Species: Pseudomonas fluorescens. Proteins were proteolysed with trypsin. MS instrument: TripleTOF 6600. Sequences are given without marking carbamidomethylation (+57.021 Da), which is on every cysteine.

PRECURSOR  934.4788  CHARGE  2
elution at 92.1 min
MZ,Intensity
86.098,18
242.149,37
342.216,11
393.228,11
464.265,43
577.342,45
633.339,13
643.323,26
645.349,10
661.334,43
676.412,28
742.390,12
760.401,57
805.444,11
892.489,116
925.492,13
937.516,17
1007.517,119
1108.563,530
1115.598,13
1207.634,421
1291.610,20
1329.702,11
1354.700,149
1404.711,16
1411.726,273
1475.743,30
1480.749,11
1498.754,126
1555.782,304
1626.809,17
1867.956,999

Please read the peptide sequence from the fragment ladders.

At charge 2+, a precursor m/z of 934.4788 gives a neutral mass of 1866.943 Da.

In the y series, reading runs from the C-terminus and begins at water plus a proton (19.018):
y(n) 393.228: +374.210 = an open gap
y(n) 464.265: +71.037 = A
y(n) 577.342: +113.077 = L/I
y(n) 676.412: +99.070 = V
y(n) 805.444: +129.032 = E
y(n) 892.489: +87.045 = S
y(n) 1007.517: +115.028 = D
y(n) 1108.563: +101.046 = T
y(n) 1207.634: +99.071 = V
y(n) 1354.700: +147.066 = F
y(n) 1411.726: +57.026 = G
y(n) 1498.754: +87.028 = S
y(n) 1555.782: +57.028 = G
y(n) 1626.809: +71.027 = A
Delta (MH+ - last y): 241.14 = a gap (could be L/I + Q, in either order)

b series, read from the N-terminus, starting from a proton (1.007):
b(n) 242.149: +241.142 = a gap (could be L/I + Q, in either order)
b(n) 661.334: +419.185 = an open gap
b(n) 760.401: +99.067 = V
b(n) 1291.610: +531.209 = an open gap
b(n) 1404.711: +113.101 = L/I
b(n) 1475.743: +71.032 = A
From the last b ion to the whole peptide (MH+ - H2O): 374.20 = an open gap

Sequence with mass gaps: [gap 241.142]AGSGFVTDSEVLA[gap 374.210]. L stands for leucine or isoleucine, which have the same mass.

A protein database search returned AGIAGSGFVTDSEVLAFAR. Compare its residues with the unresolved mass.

AGI accounts for the 241.142 gap (calc. 241.143).
FAR accounts for the 374.210 gap (calc. 374.207).
Whole peptide: calculated 1866.948 Da, measured 1866.943.

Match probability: 0.99
Matched peaks: y3 (393.228), y4 (464.265), y5 (577.342), y6 (676.412), y7 (805.444), y8 (892.489), y9 (1007.517), y10 (1108.563), y11 (1207.634), y12 (1354.700), y13 (1411.726), y14 (1498.754), y15 (1555.782), y16 (1626.809), b3 (242.149), b8 (661.334), b9 (760.401), b14 (1291.610), b15 (1404.711), b16 (1475.743), y14-H2O (1480.749), b8-H2O (643.323), b9-H2O (742.390), a8 (633.339), parent-H2O²⁺ (925.492), parent (1867.956), imm L/I (86.098)